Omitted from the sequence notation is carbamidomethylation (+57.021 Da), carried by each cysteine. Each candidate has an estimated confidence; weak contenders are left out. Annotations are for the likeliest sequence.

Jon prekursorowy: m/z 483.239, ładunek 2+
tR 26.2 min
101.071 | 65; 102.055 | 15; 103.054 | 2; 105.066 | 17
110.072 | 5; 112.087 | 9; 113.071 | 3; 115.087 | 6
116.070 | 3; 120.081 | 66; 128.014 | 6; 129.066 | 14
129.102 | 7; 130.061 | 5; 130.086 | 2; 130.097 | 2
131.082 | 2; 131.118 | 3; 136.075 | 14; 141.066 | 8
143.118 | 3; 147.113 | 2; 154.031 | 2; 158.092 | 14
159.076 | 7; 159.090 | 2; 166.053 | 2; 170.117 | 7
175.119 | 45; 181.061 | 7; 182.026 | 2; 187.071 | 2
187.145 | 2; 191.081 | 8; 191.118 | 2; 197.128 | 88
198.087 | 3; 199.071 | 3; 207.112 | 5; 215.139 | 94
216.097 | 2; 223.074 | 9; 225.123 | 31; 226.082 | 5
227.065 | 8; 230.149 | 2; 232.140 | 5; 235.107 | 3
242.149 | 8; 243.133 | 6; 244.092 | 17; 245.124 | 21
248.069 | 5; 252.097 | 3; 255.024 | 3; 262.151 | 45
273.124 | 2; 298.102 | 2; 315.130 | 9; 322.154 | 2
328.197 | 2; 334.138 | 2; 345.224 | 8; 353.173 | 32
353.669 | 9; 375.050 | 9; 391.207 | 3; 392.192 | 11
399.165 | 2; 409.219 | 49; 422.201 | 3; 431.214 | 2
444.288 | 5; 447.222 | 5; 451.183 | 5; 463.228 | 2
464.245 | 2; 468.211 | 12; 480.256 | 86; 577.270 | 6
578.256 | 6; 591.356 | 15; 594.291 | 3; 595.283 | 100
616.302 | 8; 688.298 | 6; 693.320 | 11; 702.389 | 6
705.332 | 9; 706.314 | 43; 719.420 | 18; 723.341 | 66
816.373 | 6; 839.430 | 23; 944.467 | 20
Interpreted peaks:
* 595.283 = y5
* 215.139 = a2
* 480.256 = y4
* 723.341 = y6
* 120.081 = imm. F
* 101.071 = imm. Q
* 409.219 = y3
* 262.151 = y2
* 175.119 = y1
* 706.314 = y6-NH3
* 225.123 = b2-H2O
* 245.124 = y2-NH3
* 244.092 = int. QD
* 102.055 = a1
* 158.092 = y1-NH3
* 468.211 = b4-H2O
* 392.192 = y3-NH3
* 705.332 = y6-H2O
* 112.087 = imm. R-NH3
* 315.130 = int. QDA
* 242.149 = int. LQ
* 159.076 = int. DA-CO
* 578.256 = y5-NH3
* 243.133 = b2
* 577.270 = y5-H2O
* 207.112 = int. FS-CO
* 235.107 = int. FS
* 391.207 = y3-H2O
* 187.071 = int. DA
* 216.097 = int. QD-CO
* 463.228 = y4-NH3
* 334.138 = int. DAF
Match: ELQDAFSR
Confidence: almost certain
Could also be: -
PTMs: none | Matched intensity: 64% | Backbone bonds with an ion: 6 of 7 | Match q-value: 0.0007 | Protein's organism: Homo sapiens

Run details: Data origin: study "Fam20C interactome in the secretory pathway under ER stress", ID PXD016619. The sample was obtained from Homo sapiens. Experimental condition: strain: HepG2; material: cells; genotype: FLAG-tagged Fam20C overexpression; extract: anti-FLAG immunoprecipitation, in-gel digest. The proteins had been digested by trypsin. Recorded with HCD fragmentation (instrument: Q Exactive).